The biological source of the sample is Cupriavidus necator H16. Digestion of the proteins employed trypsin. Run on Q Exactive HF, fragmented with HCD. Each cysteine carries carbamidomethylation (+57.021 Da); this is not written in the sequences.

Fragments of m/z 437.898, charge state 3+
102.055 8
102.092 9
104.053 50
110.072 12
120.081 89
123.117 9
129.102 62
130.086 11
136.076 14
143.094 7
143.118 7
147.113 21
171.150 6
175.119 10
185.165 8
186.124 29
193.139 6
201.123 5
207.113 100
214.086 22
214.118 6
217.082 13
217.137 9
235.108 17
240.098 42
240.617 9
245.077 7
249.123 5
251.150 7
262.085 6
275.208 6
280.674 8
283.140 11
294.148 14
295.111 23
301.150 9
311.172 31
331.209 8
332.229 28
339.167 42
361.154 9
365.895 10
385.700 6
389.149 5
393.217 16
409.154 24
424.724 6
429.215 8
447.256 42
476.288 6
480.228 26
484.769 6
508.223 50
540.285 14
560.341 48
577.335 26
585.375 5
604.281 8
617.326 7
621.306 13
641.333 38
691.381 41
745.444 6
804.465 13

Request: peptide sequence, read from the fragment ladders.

A neutral mass of 1310.672 Da follows from the precursor at m/z 437.898 with charge 3+.

y fragments, read from the C-terminus, starting with one water and one proton (19.018):
y1 147.113: +128.095 = K
y2 275.208: +128.095 = K
y3 332.229: +57.021 = G
y4 447.256: +115.027 = D
y5 560.341: +113.085 = L/I
y6 691.381: +131.040 = M
y7 804.465: +113.084 = L/I
What is left from the last y ion to MH+: 507.21 = an unassigned stretch

From the N-terminus, the b series, with one proton (1.007) as its origin:
b2 295.111: +294.104 = a gap that could be F + M(+15.99), or M + Y
b3 409.154: +114.043 = N
b4 508.223: +99.069 = V
b5 621.306: +113.083 = L/I

These singly charged ions give only part of the sequence: <294.104>NVLMLDGKK. Mass does not tell L from I, so L stands for either.

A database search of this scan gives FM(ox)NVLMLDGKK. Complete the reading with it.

294.104 = FM(ox) (calculated 294.104)
The whole peptide comes to 1310.673 Da, against 1310.672 measured.

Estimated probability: 99%
Peak annotations:
mz,ion
147.113,y1
275.208,y2
332.229,y3
447.256,y4
560.341,y5
280.674,y5++
691.381,y6
804.465,y7
295.111,b2
409.154,b3
508.223,b4
621.306,b5
129.102,y1-H2O
130.086,y1-NH3
604.281,b5-NH3
480.228,a4
301.150,int. DGK
361.154,int. M(ox)NV
104.053,immonium M
120.081,immonium F